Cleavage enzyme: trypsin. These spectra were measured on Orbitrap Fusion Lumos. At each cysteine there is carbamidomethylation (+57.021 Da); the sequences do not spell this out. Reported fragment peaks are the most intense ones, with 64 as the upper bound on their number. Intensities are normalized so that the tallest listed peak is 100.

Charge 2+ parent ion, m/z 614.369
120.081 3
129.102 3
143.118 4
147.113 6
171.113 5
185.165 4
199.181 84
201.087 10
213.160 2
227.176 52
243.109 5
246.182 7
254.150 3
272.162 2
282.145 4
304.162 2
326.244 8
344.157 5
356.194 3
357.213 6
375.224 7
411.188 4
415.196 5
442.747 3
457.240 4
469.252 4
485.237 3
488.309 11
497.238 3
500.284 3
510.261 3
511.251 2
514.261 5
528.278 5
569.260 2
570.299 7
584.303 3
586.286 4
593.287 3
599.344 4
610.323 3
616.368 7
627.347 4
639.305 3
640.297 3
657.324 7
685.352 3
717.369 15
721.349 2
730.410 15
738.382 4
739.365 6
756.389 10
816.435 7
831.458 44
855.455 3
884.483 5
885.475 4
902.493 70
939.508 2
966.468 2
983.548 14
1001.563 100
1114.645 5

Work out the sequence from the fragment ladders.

In neutral form, the 2+ precursor at m/z 614.369 has a mass of 1226.723 Da.

We read the y series from the C-terminus, starting from water plus a proton (19.018):
y1 147.113: +128.095 = K
y2 246.182: +99.069 = V
y3 375.224: +129.042 = E
y4 488.309: +113.085 = L/I
y5 616.368: +128.059 = Q
y6 730.410: +114.042 = N
y7 831.458: +101.048 = T
y8 902.493: +71.035 = A
y9 1001.563: +99.070 = V
y10 1114.645: +113.082 = L/I
The last y ion falls 113.09 short of MH+, which corresponds to L/I

Start at 1.007 (a proton) and follow the b series from the N-terminus:
b2 227.176: +226.169 = tentatively L/I + L/I
b3 326.244: +99.068 = V

With a calculated mass of 1226.723 Da, LIVATNQLEVK is the matched peptide. Note that the steps do not separate L from I.

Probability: 99%
Peak assignments: 147.11 [y1], 246.18 [y2], 375.22 [y3], 488.31 [y4], 616.37 [y5], 730.41 [y6], 831.46 [y7], 902.49 [y8], 1001.56 [y9], 1114.65 [y10], 227.18 [b2], 326.24 [b3], 129.10 [y1-H2O], 357.21 [y3-H2O], 599.34 [y5-NH3], 884.48 [y8-H2O], 885.48 [y8-NH3], 442.75 [y8-H2O²⁺], 983.55 [y9-H2O], 199.18 [a2], 143.12 [internal VA-CO], 171.11 [internal VA], 185.17 [internal IV-CO], 213.16 [internal IV], 243.11 [internal NQ], 254.15 [internal VAT-H2O], 272.16 [internal VAT], 344.16 [internal TNQ], 356.19 [internal NQL], 415.20 [internal ATNQ], 457.24 [internal TNQL], 485.24 [internal NQLE]